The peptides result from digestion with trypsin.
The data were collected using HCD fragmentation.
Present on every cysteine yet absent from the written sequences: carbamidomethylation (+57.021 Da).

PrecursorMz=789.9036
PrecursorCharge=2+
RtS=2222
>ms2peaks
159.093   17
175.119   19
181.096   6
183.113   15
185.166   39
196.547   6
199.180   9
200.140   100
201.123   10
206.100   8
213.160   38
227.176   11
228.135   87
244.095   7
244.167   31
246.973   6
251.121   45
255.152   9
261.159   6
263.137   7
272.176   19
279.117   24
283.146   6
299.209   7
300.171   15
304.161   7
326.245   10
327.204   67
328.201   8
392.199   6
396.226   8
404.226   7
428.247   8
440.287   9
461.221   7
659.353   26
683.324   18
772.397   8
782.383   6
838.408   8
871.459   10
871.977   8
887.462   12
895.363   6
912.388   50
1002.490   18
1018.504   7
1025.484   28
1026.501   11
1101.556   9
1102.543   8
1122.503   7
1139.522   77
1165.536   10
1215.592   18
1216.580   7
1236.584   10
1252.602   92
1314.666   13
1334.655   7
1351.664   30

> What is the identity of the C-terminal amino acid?
Arginine (R)

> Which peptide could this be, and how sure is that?
NLVLNINDMTFER
Assignment confidence: firm
Other candidates: n/a

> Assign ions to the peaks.
m/z 175.119: y1
m/z 185.166: LV-CO internal
m/z 200.140: a2
m/z 213.160: LV internal
m/z 228.135: b2
m/z 299.209: a3
m/z 304.161: y2
m/z 326.245: LVL internal
m/z 327.204: b3
m/z 440.287: b4
m/z 683.324: y5
m/z 895.363: y7-NH3
m/z 912.388: y7
m/z 1025.484: y8
m/z 1122.503: y9-NH3
m/z 1139.522: y9
m/z 1252.602: y10
m/z 1334.655: y11-NH3
m/z 1351.664: y11

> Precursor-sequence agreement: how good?
From the calculated m/z, 789.9009, an error of +3.5 ppm follows.

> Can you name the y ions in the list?
y1, y2, y5, y7, y8, y9, y10 and y11.